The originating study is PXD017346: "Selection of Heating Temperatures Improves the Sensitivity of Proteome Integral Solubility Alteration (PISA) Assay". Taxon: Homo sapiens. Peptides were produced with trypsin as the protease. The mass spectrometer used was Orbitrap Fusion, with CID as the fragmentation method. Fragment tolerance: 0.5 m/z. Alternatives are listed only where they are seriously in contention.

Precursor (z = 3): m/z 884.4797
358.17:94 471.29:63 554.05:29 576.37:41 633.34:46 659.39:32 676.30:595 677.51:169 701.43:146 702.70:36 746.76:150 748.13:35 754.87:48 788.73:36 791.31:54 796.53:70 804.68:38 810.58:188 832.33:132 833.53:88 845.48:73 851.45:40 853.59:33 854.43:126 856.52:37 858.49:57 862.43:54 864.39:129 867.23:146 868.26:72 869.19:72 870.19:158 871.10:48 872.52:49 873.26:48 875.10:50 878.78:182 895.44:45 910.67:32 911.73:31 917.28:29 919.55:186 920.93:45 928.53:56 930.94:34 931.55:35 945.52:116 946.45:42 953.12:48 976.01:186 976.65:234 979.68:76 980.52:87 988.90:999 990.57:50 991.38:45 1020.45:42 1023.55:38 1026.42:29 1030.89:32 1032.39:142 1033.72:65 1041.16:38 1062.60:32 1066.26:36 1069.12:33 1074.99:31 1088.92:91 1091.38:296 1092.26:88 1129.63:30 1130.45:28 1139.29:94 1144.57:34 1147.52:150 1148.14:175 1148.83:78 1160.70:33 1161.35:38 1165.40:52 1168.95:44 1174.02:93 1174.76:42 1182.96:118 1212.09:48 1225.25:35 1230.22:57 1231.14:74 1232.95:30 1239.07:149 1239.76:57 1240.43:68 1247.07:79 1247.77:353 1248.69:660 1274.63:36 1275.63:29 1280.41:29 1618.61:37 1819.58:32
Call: no reliable match